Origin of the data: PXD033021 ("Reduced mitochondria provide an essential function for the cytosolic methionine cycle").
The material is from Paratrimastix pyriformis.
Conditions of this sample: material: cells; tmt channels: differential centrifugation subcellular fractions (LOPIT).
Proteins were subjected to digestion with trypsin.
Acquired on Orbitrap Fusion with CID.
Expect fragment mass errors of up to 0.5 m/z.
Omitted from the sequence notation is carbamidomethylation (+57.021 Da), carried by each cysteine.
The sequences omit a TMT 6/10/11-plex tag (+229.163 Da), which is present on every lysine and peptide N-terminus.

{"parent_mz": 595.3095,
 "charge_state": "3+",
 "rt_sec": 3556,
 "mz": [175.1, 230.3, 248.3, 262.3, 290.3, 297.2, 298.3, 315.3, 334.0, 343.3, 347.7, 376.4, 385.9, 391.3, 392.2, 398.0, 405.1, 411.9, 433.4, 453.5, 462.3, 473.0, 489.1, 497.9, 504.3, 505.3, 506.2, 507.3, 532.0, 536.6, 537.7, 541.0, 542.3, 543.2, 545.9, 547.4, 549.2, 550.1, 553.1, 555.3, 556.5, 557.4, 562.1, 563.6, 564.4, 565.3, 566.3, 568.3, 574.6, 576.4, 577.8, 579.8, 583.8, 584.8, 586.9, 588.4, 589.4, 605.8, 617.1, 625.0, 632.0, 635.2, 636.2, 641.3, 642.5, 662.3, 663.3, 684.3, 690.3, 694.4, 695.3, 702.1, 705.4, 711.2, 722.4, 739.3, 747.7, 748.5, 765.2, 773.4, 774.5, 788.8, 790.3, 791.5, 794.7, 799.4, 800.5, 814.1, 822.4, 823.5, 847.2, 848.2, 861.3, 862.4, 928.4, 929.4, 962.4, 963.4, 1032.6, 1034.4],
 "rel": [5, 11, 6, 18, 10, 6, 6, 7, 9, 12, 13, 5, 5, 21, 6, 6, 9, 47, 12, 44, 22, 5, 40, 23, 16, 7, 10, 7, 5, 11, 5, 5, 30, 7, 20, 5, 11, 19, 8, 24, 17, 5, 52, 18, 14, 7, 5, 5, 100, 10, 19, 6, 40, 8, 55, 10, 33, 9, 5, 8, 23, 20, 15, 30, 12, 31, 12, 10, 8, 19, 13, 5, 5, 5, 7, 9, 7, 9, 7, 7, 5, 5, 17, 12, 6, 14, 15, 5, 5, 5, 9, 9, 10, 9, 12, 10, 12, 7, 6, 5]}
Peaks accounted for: 175.1 = y(1) | 290.3 = y(2) | 315.3 = a(1) | 343.3 = b(1) | 347.7 = b(4)++ | 405.1 = y(3) | 411.9 = b(5)++ | 462.3 = b(6)++ or b(2)-H2O | 497.9 = b(7)++ | 504.3 = y(4) | 545.9 = y(10)++ | 562.1 = b(8)++ | 589.4 = precursor-H2O+++ | 605.8 = b(9)++ | 632.0 = b(10)-H2O++ | 641.3 = b(10)++ | 662.3 = y(6) | 663.3 = y(6) 13C | 690.3 = b(11)++ | 694.4 = b(4) | 790.3 = y(7) | 822.4 = b(5) | 861.3 = y(8) | 962.4 = y(9) | 963.4 = y(9) 13C
Best match: IHDVQTAQSAVDDR - 99%
Mods: only the fixed ones; Bond coverage: 11 of 13; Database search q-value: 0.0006; Protein's organism: Paratrimastix pyriformis; Neutral mass: 1782.907 Da